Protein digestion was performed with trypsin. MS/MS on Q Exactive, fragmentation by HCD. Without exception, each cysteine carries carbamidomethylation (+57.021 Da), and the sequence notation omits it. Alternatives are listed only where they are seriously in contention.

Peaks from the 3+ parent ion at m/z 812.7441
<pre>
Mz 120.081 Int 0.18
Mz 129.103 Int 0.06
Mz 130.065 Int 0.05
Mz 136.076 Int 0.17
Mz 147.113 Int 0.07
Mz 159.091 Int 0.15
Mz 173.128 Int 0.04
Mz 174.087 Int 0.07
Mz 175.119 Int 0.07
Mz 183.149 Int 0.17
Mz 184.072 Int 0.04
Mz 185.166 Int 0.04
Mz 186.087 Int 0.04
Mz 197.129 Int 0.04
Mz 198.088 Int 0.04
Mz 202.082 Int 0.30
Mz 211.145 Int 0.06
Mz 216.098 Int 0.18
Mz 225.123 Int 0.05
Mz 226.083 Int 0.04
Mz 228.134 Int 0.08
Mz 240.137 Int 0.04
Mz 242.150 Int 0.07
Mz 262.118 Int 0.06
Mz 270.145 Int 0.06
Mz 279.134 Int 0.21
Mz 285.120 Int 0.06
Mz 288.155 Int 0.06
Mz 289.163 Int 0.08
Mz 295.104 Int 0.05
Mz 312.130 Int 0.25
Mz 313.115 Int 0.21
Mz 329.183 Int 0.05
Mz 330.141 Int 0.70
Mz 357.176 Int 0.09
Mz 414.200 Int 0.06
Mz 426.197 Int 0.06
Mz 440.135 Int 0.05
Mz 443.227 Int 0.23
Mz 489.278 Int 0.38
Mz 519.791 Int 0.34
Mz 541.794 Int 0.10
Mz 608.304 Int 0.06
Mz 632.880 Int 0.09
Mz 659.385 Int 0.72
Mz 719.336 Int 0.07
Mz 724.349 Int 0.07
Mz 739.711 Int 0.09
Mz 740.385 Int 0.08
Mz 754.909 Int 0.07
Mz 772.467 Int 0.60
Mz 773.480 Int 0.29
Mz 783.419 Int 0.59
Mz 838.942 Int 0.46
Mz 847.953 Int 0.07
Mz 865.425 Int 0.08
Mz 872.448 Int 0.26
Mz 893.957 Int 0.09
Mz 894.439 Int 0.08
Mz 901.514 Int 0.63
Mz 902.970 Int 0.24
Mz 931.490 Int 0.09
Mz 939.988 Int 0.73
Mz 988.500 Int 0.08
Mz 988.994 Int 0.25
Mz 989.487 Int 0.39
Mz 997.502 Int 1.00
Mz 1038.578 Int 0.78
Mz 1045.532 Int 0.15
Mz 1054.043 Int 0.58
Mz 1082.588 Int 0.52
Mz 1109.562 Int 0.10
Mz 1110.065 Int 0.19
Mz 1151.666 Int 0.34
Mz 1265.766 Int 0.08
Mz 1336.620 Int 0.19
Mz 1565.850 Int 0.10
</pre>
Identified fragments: 175.12 -> y1+, 289.16 -> y2+, 489.28 -> y4+, 659.39 -> y6+, 772.47 -> y7+, 901.51 -> y8+, 1038.58 -> y9+, 519.79 -> y9++, 1151.67 -> y10+, 632.88 -> y11++, 754.91 -> y13++, 1565.85 -> y14+, 783.42 -> y14++, 939.99 -> y17++, 997.50 -> y18++, 1054.04 -> y19++, 202.08 -> b2+, 330.14 -> b3+, 443.23 -> b4+, 838.94 -> y15-NH3++, 902.97 -> y16-NH3++, 988.50 -> y18-H2O++, 988.99 -> y18-NH3++, 1045.53 -> y19-NH3++, 1109.56 -> y20-NH3++, 184.07 -> b2-H2O+, 312.13 -> b3-H2O+, 313.12 -> b3-NH3+, 426.20 -> b4-NH3+, 174.09 -> a2+, 186.09 -> int. GQ, 198.09 -> int. SQ-H2O, 216.10 -> int. SQ, 242.15 -> int. QL, 329.18 -> int. SQL, 357.18 -> int. QLD, 414.20 -> int. QLDG, 1110.07 -> y20-NH3++ isotope
Potential peptides:
1. NSQLDGQQGEDLLHEIGITVNR (confidence 0.99)
PTMs: none; Precursor mass error: +2.6 ppm; Backbone bonds with an ion: 15 of 21; Order taken from the database: N1-S2, G6-Q8, E10-D11, G17-I18, T19-V20